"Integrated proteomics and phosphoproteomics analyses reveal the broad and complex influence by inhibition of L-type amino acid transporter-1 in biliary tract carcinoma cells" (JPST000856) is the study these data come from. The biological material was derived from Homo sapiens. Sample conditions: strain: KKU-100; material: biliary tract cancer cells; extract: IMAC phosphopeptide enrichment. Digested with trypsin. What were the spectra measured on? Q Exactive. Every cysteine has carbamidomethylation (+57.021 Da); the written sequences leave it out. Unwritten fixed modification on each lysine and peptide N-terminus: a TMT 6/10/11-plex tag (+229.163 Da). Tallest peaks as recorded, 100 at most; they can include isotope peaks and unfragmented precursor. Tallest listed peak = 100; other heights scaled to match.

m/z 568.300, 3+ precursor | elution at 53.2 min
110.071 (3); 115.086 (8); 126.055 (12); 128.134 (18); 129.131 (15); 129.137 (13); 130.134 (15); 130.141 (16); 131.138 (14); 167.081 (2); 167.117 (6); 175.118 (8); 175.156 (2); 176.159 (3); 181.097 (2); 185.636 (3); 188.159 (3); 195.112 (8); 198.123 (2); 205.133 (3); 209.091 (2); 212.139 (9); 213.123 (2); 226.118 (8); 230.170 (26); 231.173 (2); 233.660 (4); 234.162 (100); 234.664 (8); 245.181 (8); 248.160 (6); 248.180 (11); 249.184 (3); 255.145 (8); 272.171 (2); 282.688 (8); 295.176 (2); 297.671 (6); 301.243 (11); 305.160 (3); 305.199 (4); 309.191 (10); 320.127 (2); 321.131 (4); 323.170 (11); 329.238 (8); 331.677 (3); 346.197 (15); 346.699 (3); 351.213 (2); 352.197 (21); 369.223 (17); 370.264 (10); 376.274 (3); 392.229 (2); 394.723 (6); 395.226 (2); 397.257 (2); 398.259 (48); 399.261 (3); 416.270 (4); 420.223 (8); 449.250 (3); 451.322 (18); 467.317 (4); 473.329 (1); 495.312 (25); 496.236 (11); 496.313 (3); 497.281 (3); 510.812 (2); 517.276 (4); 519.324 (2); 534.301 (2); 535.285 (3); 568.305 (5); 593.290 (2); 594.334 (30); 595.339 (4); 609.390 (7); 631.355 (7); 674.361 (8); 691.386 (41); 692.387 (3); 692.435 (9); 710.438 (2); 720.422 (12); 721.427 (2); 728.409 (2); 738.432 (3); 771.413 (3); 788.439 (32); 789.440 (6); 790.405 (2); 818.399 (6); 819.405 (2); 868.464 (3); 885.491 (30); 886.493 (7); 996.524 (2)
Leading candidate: VS[+79.9663]PPQPPPPQPPR (99%)
Chemical formula: C72[13C]4H121N19[15N]O22P
Explained intensity: 64%
Cleavages seen: 11 of 12
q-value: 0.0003
Protein: Isoform 5 of Splicing factor 1 (SF1, Q15637-5)
Organism: Homo sapiens
Neutral mass: 1701.878 Da
Order not fixed by the main ion series: P4-Q5
Fragment assignments: tag reporter 128.13, tag reporter 129.13, tag reporter 129.14, tag reporter 130.13, tag reporter 130.14, tag reporter 131.14, internal PP-CO 167.12, y(1) 175.12, internal PP 195.11, internal PQ-CO 198.12, internal PQ 226.12, intact tag 230.17, intact tag isotope 231.17, y(2)-NH3 255.15, y(2) 272.17, y(5)^2+ 297.67, a(1) 301.24, internal PPQ 323.17, b(1) 329.24, y(6)^2+ 346.20, y(6)^2+ isotope 346.70, y(3)-H2O 351.21, y(3)-NH3 352.20, y(3) 369.22, y(7)^2+ 394.72, y(7)^2+ isotope 395.23, b(2)-H3PO4 398.26, b(2)-H3PO4 isotope 399.26, internal PPQP 420.22, b(3)-H3PO4 495.31, b(2) 496.24, b(3)-H3PO4 isotope 496.31, y(4) 497.28, internal PPQPP 517.28, b(3) 593.29, y(5) 594.33, y(5) isotope 595.34, y(6)-NH3 674.36, y(6) 691.39, y(6) isotope 692.39, b(5)-H3PO4 720.42, b(5)-H3PO4 isotope 721.43, y(7)-NH3 771.41, y(7) 788.44, y(7) isotope 789.44, a(5) 790.41, b(5) 818.40, b(5) isotope 819.41, y(8)-NH3 868.46, y(8) 885.49, y(8) isotope 886.49, y(9)-NH3 996.52